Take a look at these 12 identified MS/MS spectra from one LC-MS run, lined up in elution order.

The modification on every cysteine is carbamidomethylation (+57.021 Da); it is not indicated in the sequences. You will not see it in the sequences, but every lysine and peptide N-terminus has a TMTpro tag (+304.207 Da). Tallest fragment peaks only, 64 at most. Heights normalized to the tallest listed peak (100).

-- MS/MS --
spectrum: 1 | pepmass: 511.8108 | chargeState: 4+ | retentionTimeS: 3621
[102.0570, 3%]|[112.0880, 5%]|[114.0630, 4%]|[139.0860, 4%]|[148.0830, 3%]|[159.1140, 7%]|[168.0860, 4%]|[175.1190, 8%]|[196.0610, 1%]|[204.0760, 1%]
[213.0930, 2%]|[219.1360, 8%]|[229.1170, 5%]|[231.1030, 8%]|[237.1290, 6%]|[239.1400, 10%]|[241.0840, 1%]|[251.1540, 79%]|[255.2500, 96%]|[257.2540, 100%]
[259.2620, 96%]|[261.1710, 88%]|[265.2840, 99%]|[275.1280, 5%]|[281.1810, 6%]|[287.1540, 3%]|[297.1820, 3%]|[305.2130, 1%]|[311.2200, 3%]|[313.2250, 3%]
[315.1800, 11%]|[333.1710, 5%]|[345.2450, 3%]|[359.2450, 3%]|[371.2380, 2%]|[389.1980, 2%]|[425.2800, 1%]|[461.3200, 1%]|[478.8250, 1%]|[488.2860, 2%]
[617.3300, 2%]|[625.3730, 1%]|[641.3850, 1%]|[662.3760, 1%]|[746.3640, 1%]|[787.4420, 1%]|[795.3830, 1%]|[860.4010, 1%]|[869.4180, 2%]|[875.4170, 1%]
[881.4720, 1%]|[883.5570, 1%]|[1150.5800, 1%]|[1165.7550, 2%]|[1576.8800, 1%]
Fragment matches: [(175.12, "y(1)"), (112.09, "imm R-NH3"), (102.06, "imm E"), (359.25, "y(3)"), (617.33, "y(5)"), (488.29, "y(4)"), (875.42, "y(7)"), (746.36, "y(6)")]
Top candidate: KKEEEELAR (confidence 90%)

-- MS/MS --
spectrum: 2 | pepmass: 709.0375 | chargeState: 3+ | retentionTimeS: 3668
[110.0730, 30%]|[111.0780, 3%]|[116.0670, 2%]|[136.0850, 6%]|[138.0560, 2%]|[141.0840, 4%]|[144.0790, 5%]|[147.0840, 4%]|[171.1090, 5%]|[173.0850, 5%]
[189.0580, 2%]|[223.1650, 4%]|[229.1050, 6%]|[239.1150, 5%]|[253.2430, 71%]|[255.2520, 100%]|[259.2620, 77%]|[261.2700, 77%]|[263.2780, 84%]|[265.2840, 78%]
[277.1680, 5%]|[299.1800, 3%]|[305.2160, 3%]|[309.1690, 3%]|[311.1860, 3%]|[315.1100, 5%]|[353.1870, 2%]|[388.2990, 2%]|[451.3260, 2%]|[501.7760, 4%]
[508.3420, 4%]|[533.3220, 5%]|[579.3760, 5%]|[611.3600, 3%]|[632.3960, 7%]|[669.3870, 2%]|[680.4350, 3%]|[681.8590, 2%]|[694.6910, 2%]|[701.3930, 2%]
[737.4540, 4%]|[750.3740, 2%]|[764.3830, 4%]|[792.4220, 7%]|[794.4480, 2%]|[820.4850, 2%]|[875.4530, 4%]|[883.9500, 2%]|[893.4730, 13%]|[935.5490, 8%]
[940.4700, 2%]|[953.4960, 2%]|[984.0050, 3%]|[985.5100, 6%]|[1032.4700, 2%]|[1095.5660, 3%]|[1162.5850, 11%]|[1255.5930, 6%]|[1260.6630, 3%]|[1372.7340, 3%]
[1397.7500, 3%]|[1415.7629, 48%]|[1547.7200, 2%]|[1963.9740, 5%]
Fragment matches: [(110.07, "imm H"), (893.47, "b(5)"), (935.55, "y(7)"), (632.40, "b(3)"), (792.42, "b(4)"), (533.32, "b(2)"), (579.38, "y(3)"), (875.45, "b(5)-H2O"), (737.45, "y(5)"), (508.34, "y(2)"), (680.44, "y(4)"), (305.22, "tag ion"), (1095.57, "y(8)"), (111.08, "imm H 13C"), (820.49, "y(6)-H2O"), (451.33, "y(1)")]
Top candidate: EVVCTHCPTGTAGK (confidence 90%)

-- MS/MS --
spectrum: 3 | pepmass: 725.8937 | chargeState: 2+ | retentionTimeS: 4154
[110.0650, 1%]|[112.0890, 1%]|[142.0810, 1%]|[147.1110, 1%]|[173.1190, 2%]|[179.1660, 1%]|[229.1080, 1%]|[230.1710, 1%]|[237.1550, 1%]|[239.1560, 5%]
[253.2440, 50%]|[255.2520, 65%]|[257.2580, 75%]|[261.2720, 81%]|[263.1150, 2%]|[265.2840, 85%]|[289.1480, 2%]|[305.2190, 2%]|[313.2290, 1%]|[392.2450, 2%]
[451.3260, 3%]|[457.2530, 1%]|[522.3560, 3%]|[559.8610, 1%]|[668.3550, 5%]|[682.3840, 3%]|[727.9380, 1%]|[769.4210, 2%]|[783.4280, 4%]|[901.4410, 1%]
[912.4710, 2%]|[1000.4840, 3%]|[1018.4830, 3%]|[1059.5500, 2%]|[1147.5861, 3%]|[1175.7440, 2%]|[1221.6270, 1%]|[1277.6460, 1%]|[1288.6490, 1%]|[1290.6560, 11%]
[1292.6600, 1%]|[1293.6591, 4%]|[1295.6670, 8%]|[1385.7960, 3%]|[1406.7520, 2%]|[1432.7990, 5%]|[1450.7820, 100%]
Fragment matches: [(1450.78, "precursor"), (668.36, "b(3)"), (783.43, "y(4)"), (682.38, "y(3)"), (451.33, "y(1)"), (522.36, "y(2)"), (1000.48, "b(6)"), (392.25, "b(1)"), (912.47, "y(5)"), (1059.55, "y(6)")]
Top candidate: SFETCAK (confidence 90%)

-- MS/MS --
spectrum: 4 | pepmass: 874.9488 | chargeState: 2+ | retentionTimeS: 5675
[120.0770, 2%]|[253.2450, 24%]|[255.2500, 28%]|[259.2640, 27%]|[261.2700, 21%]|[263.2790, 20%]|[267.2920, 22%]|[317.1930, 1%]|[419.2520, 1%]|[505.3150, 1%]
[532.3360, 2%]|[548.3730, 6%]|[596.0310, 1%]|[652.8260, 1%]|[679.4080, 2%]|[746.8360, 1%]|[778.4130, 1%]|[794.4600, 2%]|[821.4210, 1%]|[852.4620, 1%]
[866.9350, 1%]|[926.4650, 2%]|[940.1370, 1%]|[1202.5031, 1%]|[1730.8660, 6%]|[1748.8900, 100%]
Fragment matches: [(1748.89, "precursor"), (548.37, "y(2)"), (120.08, "imm F"), (679.41, "b(3)"), (532.34, "b(2)"), (926.47, "b(5)"), (419.25, "b(1)")]
Top candidate: NIFSCCDPK (confidence 90%)

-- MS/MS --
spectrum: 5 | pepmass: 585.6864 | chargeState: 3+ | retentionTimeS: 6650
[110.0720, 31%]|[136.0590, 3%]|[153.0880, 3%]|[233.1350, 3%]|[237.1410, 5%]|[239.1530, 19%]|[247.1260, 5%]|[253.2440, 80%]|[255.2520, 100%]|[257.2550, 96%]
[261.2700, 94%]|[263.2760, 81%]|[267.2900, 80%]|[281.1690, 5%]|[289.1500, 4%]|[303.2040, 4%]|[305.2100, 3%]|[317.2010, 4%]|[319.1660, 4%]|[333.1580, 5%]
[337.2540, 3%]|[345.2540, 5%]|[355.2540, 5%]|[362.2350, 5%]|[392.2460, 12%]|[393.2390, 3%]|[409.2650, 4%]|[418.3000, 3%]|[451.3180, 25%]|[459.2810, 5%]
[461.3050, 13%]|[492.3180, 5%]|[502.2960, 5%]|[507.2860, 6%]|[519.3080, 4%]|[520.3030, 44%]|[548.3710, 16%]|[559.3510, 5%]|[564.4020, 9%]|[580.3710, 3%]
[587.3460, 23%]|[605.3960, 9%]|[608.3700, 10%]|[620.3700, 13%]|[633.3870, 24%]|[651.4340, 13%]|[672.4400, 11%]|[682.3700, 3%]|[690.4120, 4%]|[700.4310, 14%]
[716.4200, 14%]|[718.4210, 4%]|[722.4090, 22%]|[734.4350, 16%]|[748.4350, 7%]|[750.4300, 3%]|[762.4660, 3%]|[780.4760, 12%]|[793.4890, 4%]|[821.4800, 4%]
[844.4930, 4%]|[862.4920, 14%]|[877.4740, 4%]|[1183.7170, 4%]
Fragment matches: [(520.30, "b(2)"), (451.32, "y(1)"), (633.39, "b(3)"), (734.44, "b(4)"), (716.42, "b(4)-H2O"), (862.49, "b(5)"), (651.43, "y(3)"), (780.48, "y(4)"), (392.25, "b(1)"), (605.40, "a(3)"), (564.40, "y(2)"), (502.30, "b(2)-H2O"), (762.47, "y(4)-H2O")]
Top candidate: SQITQLESLK (confidence 99%)

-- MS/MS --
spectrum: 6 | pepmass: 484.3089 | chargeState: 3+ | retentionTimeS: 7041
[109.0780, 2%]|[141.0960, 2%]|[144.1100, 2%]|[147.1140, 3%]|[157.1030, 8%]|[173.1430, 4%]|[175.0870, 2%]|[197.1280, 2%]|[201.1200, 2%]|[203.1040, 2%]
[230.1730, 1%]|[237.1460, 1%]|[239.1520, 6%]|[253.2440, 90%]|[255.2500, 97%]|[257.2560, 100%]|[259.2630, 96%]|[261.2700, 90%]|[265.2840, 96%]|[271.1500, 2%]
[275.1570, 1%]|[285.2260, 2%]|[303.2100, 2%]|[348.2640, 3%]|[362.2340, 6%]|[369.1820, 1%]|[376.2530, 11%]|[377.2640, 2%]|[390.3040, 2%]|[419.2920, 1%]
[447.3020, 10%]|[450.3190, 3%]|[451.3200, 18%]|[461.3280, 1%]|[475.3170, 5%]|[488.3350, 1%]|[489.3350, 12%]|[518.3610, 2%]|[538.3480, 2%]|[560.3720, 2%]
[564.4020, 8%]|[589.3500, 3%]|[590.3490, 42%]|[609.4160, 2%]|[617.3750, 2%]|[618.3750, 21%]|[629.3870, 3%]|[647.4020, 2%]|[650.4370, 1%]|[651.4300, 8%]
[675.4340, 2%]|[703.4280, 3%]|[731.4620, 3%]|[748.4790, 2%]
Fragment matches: [(590.35, "b(3)"), (451.32, "y(1)"), (564.40, "y(2)"), (651.43, "y(3)"), (362.23, "b(1)"), (475.32, "b(2)"), (731.46, "y(4)-NH3"), (703.43, "b(4)"), (675.43, "a(4)"), (748.48, "y(4)")]
Top candidate: GLDIPSIK (confidence 90%)

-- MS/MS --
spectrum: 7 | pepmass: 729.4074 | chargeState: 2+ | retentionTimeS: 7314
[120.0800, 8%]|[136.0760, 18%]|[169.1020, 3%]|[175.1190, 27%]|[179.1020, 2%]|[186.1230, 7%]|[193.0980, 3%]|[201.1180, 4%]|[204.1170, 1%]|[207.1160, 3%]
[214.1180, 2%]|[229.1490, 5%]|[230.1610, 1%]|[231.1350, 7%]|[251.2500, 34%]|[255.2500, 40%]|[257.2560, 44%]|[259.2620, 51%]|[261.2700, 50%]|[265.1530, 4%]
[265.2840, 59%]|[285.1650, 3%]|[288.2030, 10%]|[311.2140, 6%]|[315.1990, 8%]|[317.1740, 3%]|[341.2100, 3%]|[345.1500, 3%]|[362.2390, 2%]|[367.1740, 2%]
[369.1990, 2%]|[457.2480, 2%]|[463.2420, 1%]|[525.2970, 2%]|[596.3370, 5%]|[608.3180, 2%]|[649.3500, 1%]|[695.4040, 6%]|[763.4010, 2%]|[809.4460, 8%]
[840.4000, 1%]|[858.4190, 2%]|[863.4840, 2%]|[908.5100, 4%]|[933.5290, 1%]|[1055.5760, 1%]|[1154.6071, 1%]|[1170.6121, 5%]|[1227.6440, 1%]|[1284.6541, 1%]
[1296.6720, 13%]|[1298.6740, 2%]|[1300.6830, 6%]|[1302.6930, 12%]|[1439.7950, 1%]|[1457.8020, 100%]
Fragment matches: [(1457.80, "precursor"), (175.12, "y(1)"), (136.08, "imm Y"), (288.20, "y(2)"), (120.08, "imm F"), (809.45, "b(5)"), (695.40, "b(4)"), (596.34, "b(3)"), (1170.61, "b(8)"), (908.51, "b(6)"), (525.30, "b(2)"), (763.40, "y(6)"), (362.24, "b(1)"), (1055.58, "b(7)"), (933.53, "y(8)")]
Top candidate: GYAVNVFDIR (confidence 99%)

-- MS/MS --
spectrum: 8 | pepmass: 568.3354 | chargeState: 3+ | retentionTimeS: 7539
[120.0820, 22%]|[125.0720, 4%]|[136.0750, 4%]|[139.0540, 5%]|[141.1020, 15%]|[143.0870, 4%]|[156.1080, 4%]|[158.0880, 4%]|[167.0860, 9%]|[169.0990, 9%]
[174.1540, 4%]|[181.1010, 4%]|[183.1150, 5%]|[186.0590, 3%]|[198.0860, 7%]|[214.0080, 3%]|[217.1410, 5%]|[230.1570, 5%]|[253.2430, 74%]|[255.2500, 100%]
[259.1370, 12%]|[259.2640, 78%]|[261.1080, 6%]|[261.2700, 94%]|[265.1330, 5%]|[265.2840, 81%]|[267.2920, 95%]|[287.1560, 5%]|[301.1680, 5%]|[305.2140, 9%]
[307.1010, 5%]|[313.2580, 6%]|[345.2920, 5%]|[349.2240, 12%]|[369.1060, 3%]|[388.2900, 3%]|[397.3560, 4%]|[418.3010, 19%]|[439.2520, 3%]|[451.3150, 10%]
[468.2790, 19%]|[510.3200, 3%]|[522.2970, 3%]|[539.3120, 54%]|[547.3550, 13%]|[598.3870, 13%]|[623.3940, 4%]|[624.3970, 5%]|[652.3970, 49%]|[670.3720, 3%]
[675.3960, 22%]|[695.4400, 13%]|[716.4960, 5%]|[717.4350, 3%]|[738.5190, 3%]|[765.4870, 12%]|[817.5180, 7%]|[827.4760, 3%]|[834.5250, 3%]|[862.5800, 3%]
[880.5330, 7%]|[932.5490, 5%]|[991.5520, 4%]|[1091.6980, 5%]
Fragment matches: [(539.31, "b(2)"), (652.40, "b(3)"), (120.08, "imm F"), (468.28, "b(1)"), (598.39, "y(2)"), (695.44, "y(3)"), (765.49, "b(4)"), (451.32, "y(1)"), (305.21, "tag ion"), (624.40, "a(3)"), (991.55, "b(6)-NH3"), (136.08, "imm Y")]
Top candidate: YAILNEPFK (confidence 99%)

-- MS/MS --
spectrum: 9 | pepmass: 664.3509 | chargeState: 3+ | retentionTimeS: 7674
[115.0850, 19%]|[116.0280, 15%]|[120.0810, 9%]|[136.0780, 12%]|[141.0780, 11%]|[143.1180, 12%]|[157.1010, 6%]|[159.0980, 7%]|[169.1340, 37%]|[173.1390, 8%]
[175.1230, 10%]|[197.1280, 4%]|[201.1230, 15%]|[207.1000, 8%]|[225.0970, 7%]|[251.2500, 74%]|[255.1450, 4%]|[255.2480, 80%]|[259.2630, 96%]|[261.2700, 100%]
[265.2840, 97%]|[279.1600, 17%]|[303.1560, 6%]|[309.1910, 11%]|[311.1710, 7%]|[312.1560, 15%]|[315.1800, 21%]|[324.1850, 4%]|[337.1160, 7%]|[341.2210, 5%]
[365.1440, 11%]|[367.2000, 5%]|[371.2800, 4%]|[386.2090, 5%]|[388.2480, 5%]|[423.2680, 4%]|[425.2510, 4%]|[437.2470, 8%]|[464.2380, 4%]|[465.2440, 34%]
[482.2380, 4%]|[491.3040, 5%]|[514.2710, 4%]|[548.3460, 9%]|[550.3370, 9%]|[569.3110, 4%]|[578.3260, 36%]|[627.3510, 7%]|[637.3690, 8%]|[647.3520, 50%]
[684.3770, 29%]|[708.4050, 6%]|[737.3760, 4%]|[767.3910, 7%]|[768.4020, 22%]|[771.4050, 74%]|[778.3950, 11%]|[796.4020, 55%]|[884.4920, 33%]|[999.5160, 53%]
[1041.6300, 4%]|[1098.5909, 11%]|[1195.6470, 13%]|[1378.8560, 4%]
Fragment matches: [(771.41, "y(8)"), (796.40, "b(4)"), (999.52, "y(10)"), (647.35, "b(3)-H2O"), (578.33, "b(2)"), (465.24, "b(1)"), (884.49, "y(9)"), (684.38, "y(7)"), (768.40, "a(4)"), (312.16, "int(PVD)"), (1195.65, "y(12)"), (778.40, "b(4)-H2O"), (1098.59, "y(11)"), (550.34, "a(2)"), (637.37, "a(3)"), (437.25, "a(1)"), (627.35, "y(6)"), (386.21, "y(4)"), (255.15, "y(2)-NH3"), (514.27, "y(5)")]
Top candidate: CISMPVDISGLQGGPR (confidence 99%)

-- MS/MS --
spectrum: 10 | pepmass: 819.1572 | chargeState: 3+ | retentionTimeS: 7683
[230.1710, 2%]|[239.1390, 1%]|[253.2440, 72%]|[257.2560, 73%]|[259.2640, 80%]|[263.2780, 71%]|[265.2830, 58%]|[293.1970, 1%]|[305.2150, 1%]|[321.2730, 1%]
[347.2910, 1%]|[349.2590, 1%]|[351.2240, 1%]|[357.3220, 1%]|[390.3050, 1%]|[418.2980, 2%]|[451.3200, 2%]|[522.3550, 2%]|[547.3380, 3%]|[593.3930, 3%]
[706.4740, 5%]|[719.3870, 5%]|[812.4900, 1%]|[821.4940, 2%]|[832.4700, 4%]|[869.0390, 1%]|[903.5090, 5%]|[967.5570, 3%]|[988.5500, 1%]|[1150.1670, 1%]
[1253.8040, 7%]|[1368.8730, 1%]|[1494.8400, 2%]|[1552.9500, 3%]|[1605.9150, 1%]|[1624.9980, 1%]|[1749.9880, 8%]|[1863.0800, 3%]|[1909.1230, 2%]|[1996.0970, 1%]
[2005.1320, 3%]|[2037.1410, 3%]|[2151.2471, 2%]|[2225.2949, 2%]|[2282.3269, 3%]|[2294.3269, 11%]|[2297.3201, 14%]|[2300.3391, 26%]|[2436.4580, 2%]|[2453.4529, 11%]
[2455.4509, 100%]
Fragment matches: [(2455.45, "precursor"), (1749.99, "b(11)"), (1253.80, "y(6)"), (719.39, "b(4)"), (706.47, "y(4)"), (903.51, "b(6)"), (832.47, "b(5)"), (2005.13, "b(14)"), (547.34, "b(2)"), (1863.08, "b(12)"), (967.56, "b(13)^2"), (1552.95, "y(9)"), (593.39, "y(3)"), (451.32, "y(1)"), (522.36, "y(2)"), (821.49, "y(5)"), (1909.12, "y(13)"), (418.30, "b(1)"), (812.49, "y(10)^2"), (305.22, "tag ion"), (390.31, "a(1)"), (869.04, "y(11)^2")]
Top candidate: LEGDLALADKDLAAK (confidence 90%)

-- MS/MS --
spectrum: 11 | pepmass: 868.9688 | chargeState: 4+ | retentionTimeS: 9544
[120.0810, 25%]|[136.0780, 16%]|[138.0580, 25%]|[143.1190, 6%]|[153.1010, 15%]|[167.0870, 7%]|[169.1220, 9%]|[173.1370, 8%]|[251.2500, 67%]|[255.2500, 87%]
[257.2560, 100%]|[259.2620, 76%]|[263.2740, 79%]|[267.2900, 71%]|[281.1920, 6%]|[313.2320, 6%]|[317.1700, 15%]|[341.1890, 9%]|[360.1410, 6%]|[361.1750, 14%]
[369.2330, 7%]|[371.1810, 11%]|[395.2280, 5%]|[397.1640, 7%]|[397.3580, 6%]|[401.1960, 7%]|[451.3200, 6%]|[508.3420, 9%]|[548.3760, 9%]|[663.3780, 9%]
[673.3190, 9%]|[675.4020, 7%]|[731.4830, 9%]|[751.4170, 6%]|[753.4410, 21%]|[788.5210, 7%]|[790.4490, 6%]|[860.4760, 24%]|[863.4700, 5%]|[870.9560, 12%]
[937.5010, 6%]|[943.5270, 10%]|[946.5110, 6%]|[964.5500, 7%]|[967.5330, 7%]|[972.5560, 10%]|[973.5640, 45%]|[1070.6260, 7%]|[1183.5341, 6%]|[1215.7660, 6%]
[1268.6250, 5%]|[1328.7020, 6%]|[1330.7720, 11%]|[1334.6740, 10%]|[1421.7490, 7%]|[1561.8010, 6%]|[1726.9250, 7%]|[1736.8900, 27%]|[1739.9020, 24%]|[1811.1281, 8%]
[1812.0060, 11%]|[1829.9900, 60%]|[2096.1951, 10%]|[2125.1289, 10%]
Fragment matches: [(1829.99, "y(15)"), (973.56, "b(6)"), (860.48, "b(5)"), (753.44, "y(5)"), (1812.01, "y(15)-H2O"), (2125.13, "y(18)-H2O"), (508.34, "y(2)"), (1070.63, "b(7)"), (675.40, "b(3)"), (451.32, "y(1)")]
Top candidate: IQENALPLM(+15.99)LAEPPQNLIAQSQSGTGK (confidence 90%)

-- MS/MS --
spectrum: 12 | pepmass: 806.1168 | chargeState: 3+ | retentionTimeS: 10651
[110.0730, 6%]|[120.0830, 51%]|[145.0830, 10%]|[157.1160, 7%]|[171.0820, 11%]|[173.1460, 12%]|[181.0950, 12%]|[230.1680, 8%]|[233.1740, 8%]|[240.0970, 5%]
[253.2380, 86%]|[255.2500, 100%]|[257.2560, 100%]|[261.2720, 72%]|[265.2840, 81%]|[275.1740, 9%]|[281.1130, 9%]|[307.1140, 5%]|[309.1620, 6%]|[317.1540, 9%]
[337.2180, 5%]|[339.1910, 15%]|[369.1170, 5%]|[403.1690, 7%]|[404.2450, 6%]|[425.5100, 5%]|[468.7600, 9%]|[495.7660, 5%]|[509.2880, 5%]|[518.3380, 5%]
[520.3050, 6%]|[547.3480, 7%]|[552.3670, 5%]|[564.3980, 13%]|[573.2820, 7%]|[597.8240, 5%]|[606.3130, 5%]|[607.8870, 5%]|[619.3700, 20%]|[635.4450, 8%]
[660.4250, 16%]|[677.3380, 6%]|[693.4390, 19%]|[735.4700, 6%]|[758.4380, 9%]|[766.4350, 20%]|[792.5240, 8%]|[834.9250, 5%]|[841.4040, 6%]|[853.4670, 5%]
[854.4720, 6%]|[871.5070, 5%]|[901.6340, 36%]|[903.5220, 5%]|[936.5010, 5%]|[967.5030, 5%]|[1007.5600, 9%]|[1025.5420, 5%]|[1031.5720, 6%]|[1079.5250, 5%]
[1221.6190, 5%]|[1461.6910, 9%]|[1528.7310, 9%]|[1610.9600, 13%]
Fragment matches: [(120.08, "imm F"), (660.43, "b(3)"), (564.40, "y(2)"), (635.45, "y(3)"), (547.35, "b(2)")]
Top candidate: EIIFTSGATESNNIAIK (confidence 90%)

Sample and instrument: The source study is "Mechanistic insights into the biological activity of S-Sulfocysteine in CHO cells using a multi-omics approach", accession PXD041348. The sample is from Cricetulus griseus. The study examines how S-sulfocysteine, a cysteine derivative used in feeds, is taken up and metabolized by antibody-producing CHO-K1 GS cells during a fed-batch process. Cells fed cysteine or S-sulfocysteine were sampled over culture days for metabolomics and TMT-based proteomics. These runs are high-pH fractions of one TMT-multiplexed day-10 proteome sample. Conditions of this sample: run type: fraction series; strain: CHO-K1 GS; material: cells; extract: tryptic peptides, high pH reversed-phase fraction; fraction: fraction 3. The protease used was trypsin. Analysis was carried out on timsTOF Pro.